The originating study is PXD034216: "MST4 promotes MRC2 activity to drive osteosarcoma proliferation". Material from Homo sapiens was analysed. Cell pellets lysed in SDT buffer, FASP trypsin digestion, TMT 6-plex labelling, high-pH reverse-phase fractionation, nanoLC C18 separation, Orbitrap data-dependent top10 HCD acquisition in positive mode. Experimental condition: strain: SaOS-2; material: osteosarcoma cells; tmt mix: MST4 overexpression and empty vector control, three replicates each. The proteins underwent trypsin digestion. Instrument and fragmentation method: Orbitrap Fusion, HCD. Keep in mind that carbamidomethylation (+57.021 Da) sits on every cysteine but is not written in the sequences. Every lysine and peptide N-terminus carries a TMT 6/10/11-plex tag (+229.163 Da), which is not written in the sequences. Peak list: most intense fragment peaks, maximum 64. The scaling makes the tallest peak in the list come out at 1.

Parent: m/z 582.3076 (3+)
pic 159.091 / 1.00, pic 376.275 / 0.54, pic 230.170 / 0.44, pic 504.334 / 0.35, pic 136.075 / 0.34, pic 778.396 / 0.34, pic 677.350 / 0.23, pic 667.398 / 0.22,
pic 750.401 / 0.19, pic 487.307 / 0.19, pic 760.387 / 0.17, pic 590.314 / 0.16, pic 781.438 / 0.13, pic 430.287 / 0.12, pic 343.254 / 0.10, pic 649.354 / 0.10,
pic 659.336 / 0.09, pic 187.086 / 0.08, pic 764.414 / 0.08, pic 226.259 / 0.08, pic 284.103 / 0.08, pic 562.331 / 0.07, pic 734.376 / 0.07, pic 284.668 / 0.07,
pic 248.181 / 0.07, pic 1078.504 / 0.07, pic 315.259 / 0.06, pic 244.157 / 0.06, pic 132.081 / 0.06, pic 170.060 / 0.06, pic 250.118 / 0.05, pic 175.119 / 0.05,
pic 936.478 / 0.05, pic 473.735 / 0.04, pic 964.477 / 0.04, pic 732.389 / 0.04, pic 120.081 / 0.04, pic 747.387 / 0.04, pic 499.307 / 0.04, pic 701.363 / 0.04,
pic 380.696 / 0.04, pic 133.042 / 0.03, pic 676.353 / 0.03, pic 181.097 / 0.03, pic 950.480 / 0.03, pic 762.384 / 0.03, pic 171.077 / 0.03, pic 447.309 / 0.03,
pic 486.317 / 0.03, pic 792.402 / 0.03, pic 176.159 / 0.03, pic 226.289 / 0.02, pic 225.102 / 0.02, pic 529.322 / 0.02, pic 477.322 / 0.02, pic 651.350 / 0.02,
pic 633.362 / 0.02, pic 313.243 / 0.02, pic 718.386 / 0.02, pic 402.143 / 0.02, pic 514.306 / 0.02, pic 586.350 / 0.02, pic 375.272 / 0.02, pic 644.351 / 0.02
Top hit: LSCSTWNYQK, 99%
Modifications: only the fixed ones
Theoretical neutral mass: 1743.9020 Da
Mass error: -0.6 ppm
Intensity explained: 77%
Protein: WD repeat-containing protein 36 (WDR36, Q8NI36)
Taxon: Homo sapiens
Precursor neutral mass: 1743.901 Da
Residues whose order the peaks leave open: none
Peak assignments:
159.091	W immonium
376.275	y1
230.170	whole tag
504.334	y2
136.075	Y immonium
778.396	b5
677.350	b4
667.398	y3
750.401	a5
487.307	y2-NH3
760.387	b5-H2O
590.314	b3
781.438	y4
430.287	b2
343.254	b1
649.354	a4
659.336	b4-H2O
764.414	y4-NH3
1078.504	b7
315.259	a1
244.157	y2-NH3^2
936.478	a6
964.477	b6
133.042	C(cam) immonium
950.480	y5-NH3